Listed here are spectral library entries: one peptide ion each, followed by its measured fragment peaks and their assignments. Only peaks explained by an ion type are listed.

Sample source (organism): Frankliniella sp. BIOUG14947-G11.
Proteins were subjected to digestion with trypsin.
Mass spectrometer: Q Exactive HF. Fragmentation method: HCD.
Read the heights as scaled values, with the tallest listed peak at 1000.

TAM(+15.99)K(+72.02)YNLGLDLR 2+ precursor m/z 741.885
  136.076 = 379 = imm Y
  173.092 = 185 = b2
  175.119 = 405 = y1
  288.203 = 850 = y2
  320.127 = 217 = b3
  520.244 = 363 = b4
  573.336 = 882 = y5
  655.840 = 360 = y10++
  686.418 = 225 = y6
  800.457 = 843 = y7
  963.528 = 1000 = y8
  1163.645 = 726 = y9
How sure: 0.90

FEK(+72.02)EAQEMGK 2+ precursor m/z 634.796
  120.081 = 745 = imm F
  129.102 = 154 = y1-H2O
  130.086 = 68 = y1-NH3
  147.113 = 167 = y1
  186.123 = 70 = y2-H2O
  204.134 = 398 = y2
  249.123 = 754 = a2
  277.118 = 329 = b2
  312.155 = 164 = internal EK(+72.02)-H2O
  329.146 = 60 = internal EAQ
  330.165 = 205 = internal EK(+72.02)
  335.174 = 254 = y3
  459.224 = 71 = b3-H2O
  464.217 = 196 = y4
  477.235 = 273 = b3
  496.739 = 353 = y8++
  575.247 = 70 = y5-NH3
  592.273 = 165 = y5
  606.273 = 78 = b4
  663.312 = 573 = y6
  774.345 = 80 = y7-H2O
  792.353 = 813 = y7
  992.470 = 1000 = y8
  1103.498 = 73 = y9-H2O
  1121.513 = 160 = y9
How sure: 0.90